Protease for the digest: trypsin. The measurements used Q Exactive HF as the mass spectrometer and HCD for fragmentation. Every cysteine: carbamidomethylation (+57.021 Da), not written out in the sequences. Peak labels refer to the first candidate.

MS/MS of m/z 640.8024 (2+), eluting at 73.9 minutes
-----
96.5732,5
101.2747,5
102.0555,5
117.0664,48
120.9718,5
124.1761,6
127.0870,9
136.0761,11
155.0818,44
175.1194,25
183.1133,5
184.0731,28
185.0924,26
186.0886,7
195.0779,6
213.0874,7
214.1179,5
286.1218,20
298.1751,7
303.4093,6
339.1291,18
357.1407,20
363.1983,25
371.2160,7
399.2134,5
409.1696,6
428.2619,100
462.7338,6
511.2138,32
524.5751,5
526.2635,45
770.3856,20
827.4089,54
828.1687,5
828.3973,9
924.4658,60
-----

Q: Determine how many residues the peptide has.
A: Residues: 12.

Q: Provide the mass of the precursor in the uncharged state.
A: Computed: 1279.590 Da. Method: (m/z − 1.00728) × 2.

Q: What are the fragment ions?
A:
175.1194 → y1 +R
363.1983 → y3 +ST
526.2635 → y4 +Y
770.3856 → y6 +MI
827.4089 → y7 +G
924.4658 → y8 +P
462.7338 → y8^2
213.0874 → b2 +[Gln->pyro-Glu]-QT
357.1407 → b4 +GS
511.2138 → b6 +PG
195.0779 → b2-H2O
339.1291 → b4-H2O
185.0924 → a2
127.0870 → PG-CO internal
155.0818 → PG internal
286.1218 → PGM internal
136.0761 → imm Y

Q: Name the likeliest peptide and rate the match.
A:
* [Gln->pyro-Glu]-QTGSPGMIYSTR (confidence 99%)

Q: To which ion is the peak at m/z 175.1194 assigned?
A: The peak at m/z 175.1194 belongs to y1, i.e. the last residue (R), charge 1+.